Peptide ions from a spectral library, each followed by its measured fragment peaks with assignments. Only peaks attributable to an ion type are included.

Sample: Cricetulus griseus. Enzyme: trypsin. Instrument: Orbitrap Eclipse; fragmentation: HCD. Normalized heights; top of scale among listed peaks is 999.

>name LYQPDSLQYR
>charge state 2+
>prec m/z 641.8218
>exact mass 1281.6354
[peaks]
(1169.580, 15) "y(9)"
(1006.489, 135) "y(8)"
(989.467, 86) "y(8)-NH3"
(988.477, 25) "y(8)-H2O"
(928.446, 12) "b(8)-NH3"
(878.434, 999) "y(7)"
(861.412, 15) "y(7)-NH3"
(860.431, 10) "y(7)-H2O"
(781.386, 54) "y(6)"
(764.361, 19) "y(6)-NH3"
(666.355, 165) "y(5)"
(633.304, 10) "parent-NH3²⁺"
(579.323, 35) "y(4)"
(576.760, 11) "y(9)-NH3²⁺"
(541.260, 12) "PDSLQ internal"
(494.745, 258) "y(8)-H2O²⁺"
(466.242, 71) "y(3)"
(449.217, 14) "y(3)-NH3"
(439.723, 44) "y(7)²⁺"
(405.211, 69) "b(3)"
(338.183, 51) "y(2)"
(292.128, 84) "YQ internal"
(277.154, 150) "b(2)"
(249.159, 337) "a(2)"
(175.117, 48) "y(1)"
(136.075, 234) "imm(Y)"
Estimated confidence: 99%

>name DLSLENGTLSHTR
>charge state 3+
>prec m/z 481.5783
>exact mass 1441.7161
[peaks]
(1014.487, 115) "y(9)"
(997.471, 33) "y(9)-NH3"
(885.453, 189) "y(8)"
(771.398, 120) "y(7)"
(714.386, 50) "y(6)"
(613.337, 139) "y(5)"
(607.806, 133) "y(11)²⁺"
(599.306, 32) "y(11)-NH3²⁺"
(564.291, 86) "y(10)²⁺"
(507.748, 102) "y(9)²⁺"
(500.255, 177) "y(4)"
(499.237, 104) "y(9)-NH3²⁺"
(498.742, 126) "y(9)-H2O²⁺"
(443.231, 34) "y(8)²⁺"
(413.227, 49) "y(3)"
(316.151, 36) "b(3)"
(298.140, 51) "b(3)-H2O"
(276.167, 30) "y(2)"
(243.134, 71) "LE internal"
(229.117, 153) "b(2)"
(215.140, 87) "TL internal"
(201.123, 999) "a(2)"
(197.128, 33) "TL-H2O internal"
(175.119, 74) "y(1)"
Estimated confidence: 99%

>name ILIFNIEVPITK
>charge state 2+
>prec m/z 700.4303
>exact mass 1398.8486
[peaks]
(1173.688, 291) "y(10)"
(1060.599, 616) "y(9)"
(913.522, 401) "y(8)"
(799.488, 166) "y(7)"
(686.405, 227) "y(6)"
(557.364, 240) "y(5)"
(458.297, 825) "y(4)"
(375.201, 110) "IFN internal"
(340.262, 157) "b(3)"
(248.161, 155) "y(2)"
(227.175, 999) "b(2)"
(199.180, 584) "a(2)"
(147.113, 141) "y(1)"
Estimated confidence: 99%

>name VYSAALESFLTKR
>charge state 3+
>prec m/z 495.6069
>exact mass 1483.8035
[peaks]
(1064.610, 213) "y(9)"
(993.566, 212) "y(8)"
(880.486, 710) "y(7)"
(751.443, 698) "y(6)"
(693.371, 102) "y(12)²⁺"
(664.421, 115) "y(5)"
(611.841, 424) "y(11)²⁺"
(603.331, 79) "y(11)-NH3²⁺"
(568.325, 173) "y(10)²⁺"
(533.308, 248) "y(9)²⁺+i"
(532.809, 218) "y(9)²⁺"
(517.347, 118) "y(4)"
(497.288, 153) "y(8)²⁺"
(404.265, 119) "y(3)"
(263.139, 180) "b(2)"
(235.144, 999) "a(2)"
(230.113, 524) "SAA internal"
(175.119, 217) "y(1)"
Estimated confidence: 99%

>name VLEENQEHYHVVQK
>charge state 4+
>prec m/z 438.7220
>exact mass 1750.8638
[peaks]
(770.863, 275) "y(12)²⁺+i"
(770.360, 214) "y(12)²⁺"
(761.841, 100) "y(12)-NH3²⁺"
(761.353, 112) "y(12)-H2O²⁺"
(705.841, 340) "y(11)²⁺"
(697.329, 155) "y(11)-NH3²⁺"
(696.838, 171) "y(11)-H2O²⁺"
(641.318, 206) "y(10)²⁺"
(576.288, 136) "y(9)-NH3²⁺+i"
(575.783, 109) "y(9)-NH3²⁺"
(511.763, 83) "y(8)-NH3²⁺"
(473.307, 169) "y(4)"
(455.748, 102) "y(7)²⁺"
(374.238, 224) "y(3)"
(275.171, 181) "y(2)"
(258.145, 243) "y(2)-NH3"
(213.160, 256) "b(2)"
(185.165, 999) "a(2)"
Estimated confidence: 99%

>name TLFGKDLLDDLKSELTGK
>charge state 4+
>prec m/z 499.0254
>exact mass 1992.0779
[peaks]
(816.951, 104) "y(15)²⁺+i"
(816.447, 79) "y(15)²⁺"
(807.926, 31) "y(15)-NH3²⁺"
(787.933, 41) "y(14)²⁺"
(762.434, 89) "y(7)"
(723.890, 131) "b(13)²⁺"
(634.339, 283) "y(6)"
(631.351, 58) "y(17)³⁺"
(609.834, 67) "y(11)²⁺"
(593.655, 428) "y(16)³⁺"
(553.292, 92) "y(10)²⁺"
(544.632, 97) "y(15)³⁺"
(525.955, 36) "b(14)³⁺"
(525.628, 29) "y(14)³⁺"
(495.778, 56) "y(9)²⁺"
(438.261, 171) "y(8)²⁺"
(418.265, 29) "y(4)"
(381.722, 60) "y(7)²⁺"
(305.181, 71) "y(3)"
(229.119, 47) "DL internal"
(215.138, 155) "b(2)"
(204.134, 97) "y(2)"
(201.124, 70) "y(4)-NH3²⁺"
(187.144, 999) "a(2)"
(186.124, 106) "y(2)-H2O"
Estimated confidence: 99%